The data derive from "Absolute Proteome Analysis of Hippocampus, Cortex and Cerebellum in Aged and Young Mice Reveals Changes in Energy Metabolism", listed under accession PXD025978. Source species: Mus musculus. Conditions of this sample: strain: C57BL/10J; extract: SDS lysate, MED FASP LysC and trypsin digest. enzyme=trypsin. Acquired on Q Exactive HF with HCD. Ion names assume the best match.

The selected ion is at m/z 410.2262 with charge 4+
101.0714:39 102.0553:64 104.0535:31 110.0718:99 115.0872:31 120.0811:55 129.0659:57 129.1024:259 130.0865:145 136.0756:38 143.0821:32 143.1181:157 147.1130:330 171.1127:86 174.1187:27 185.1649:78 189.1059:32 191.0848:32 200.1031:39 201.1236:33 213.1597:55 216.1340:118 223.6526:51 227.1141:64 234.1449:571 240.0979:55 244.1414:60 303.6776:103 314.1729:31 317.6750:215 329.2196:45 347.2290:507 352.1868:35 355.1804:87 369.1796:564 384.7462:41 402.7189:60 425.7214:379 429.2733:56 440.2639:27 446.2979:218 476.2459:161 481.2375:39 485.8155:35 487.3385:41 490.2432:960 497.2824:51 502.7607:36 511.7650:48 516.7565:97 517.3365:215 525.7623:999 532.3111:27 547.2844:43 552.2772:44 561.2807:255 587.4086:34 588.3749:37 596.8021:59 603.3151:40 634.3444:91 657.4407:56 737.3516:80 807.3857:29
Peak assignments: y1 147.1130, y2 234.1449, y3 347.2290, y3^2 174.1187, y4 446.2979, y4^2 223.6526, y5 517.3365, y6 588.3749, b2 244.1414, b4 440.2639, b5 497.2824, b6 634.3444, b6^2 317.6750, b7 737.3516, b7^2 369.1796, b8^2 425.7214, b9^2 490.2432, b10^2 525.7623, b11^2 561.2807, b12^2 596.8021, y1-18 129.1024, y1-17 130.0865, y2-18 216.1340, y3-18 329.2196, y4-17 429.2733, b2-17 227.1141, b9-18^2 481.2375, b10-18^2 516.7565, b11-18^2 552.2772, int(AA-28) 115.0872, int(AA) 143.0821, int(AV-28) 143.1181, int(AV) 171.1127, int(VL-28) 185.1649, int(LS) 201.1236, int(VL) 213.1597, int(LEA) 314.1729, immonium E 102.0553, immonium H 110.0718
Assignment: SRPVGHCLEAAAVLSK 0.99
Calculated mass: 1636.8719 Da
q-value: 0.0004
From protein: Pyruvate dehydrogenase E1 component subunit beta, mitochondrial (Pdhb, Q9D051)
Position in protein: 243-258
Peptide ends: one end was not made by the enzyme